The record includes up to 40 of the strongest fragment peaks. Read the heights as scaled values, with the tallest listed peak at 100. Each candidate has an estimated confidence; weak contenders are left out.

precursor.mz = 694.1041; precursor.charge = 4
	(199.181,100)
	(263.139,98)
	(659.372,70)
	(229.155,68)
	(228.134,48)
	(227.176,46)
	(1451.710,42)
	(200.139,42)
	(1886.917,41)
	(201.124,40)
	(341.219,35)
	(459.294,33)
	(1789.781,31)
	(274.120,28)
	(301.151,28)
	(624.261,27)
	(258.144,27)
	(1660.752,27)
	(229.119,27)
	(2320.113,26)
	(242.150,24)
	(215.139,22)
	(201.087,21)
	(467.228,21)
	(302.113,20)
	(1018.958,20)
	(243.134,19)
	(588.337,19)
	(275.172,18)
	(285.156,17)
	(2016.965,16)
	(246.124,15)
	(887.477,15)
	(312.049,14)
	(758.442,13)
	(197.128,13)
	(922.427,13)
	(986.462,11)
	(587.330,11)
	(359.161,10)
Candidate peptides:
- LLNLGLITESQAHTLEDEVAEALQK, carrying a calcium ion in place of two protons (+37.947 Da) at an undetermined site	0.40
- something unlisted	0.60
Ions assigned:
199.181  a2
659.372  y6
227.176  b2
1886.917  b17
341.219  b3
459.294  y4
258.144  y2-NH3
2320.113  y21
1018.958  y18²⁺
588.337  y5
275.172  y2
285.156  internal NLG
887.477  y8
758.442  y7

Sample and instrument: Biological source: Mus musculus. Experimental condition: strain: NOD; material: pancreatic islets. The peptides come from proteins digested with trypsin. Acquired on timsTOF. Multiply charged fragments may be listed at their singly charged m/z, since the data were charge-deconvoluted.